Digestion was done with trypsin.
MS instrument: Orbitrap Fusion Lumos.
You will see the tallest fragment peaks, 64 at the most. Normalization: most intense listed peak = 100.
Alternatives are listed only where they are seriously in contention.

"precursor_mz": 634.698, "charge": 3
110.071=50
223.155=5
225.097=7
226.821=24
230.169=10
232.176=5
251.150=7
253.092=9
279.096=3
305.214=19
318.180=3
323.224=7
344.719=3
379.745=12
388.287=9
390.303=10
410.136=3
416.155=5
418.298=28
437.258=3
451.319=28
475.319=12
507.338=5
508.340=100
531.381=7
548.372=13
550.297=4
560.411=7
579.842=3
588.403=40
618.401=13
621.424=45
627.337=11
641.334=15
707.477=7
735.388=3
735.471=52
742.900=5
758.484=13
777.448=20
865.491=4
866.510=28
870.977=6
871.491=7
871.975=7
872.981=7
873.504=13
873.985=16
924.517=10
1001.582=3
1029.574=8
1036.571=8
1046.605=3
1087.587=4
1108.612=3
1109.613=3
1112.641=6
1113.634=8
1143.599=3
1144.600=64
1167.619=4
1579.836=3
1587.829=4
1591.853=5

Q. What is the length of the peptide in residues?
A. Peptide length = 11 residues.

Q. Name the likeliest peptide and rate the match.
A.
* [TMTpro]-IGLFMYDHLGK[TMTpro]	near certain

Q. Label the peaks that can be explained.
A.
y(1) 451.319
y(2) 508.340
y(3) 621.424
y(4) 758.484
y(4)^2 379.745
y(5) 873.504
y(5)^2 437.258
y(6) 1036.571
y(7) 1167.619
y(10)^2 742.900
b(1) 418.298
b(2) 475.319
b(3) 588.403
b(4) 735.471
b(5) 866.510
b(6) 1029.574
b(7) 1144.600
b(8)^2 641.334
a(1) 390.303
a(3) 560.411
a(4) 707.477
a(6) 1001.582
HL-28 internal 223.155
DH-28 internal 225.097
HL internal 251.150
DH internal 253.092
YD internal 279.096
GLF internal 318.180
MYD internal 410.136
YDH internal 416.155
immonium H 110.071
tag ion 305.214